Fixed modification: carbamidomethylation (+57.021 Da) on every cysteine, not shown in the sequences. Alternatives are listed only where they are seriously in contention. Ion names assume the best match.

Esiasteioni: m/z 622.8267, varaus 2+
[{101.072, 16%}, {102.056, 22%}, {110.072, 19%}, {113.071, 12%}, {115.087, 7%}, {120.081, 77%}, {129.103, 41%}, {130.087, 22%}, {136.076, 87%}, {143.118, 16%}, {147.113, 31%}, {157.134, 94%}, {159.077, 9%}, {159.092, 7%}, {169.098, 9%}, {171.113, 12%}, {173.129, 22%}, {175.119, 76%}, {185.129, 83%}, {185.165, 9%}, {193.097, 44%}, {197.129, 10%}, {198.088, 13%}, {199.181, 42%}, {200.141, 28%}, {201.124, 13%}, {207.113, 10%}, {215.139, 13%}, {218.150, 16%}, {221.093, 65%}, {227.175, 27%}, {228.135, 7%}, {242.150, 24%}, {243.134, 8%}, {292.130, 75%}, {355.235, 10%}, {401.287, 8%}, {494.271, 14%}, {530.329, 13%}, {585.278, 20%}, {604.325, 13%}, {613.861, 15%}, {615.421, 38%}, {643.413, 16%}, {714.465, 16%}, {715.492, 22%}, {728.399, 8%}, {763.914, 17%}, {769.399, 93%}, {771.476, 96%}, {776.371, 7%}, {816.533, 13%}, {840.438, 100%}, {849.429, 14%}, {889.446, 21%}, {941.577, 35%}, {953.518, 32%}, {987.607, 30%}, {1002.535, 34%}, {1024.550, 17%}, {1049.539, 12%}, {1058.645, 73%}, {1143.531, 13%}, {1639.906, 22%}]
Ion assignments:
175.12  y1
494.27  y4
769.40  y6
840.44  y7
953.52  y8
1024.55  y9
221.09  b2
292.13  b3
604.33  y5-H2O
193.10  a2
101.07  Q immonium
120.08  F immonium
136.08  Y immonium
Matches:
1) GYALAFQTAFR 99%
PTMs: none | Molecular formula: C59H85N15O15 | Calculated monoisotopic mass: 1243.6350 Da | Precursor mass error: +3.1 ppm | Share of listed intensity explained: 38% | Bond coverage: 6 of 10 | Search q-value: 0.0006 | Residues the ladder does not order: G1-Y2, F6-Q7, T8-F10

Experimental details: Sampled organism(s): Trypanosoma brucei. Sample details: material: cells; time: bloodstream form. The peptides come from proteins digested with trypsin. Instrument of acquisition: Q Exactive. These are deconvoluted peaks, so an ion of higher charge, the precursor included, can appear at its 1+ m/z.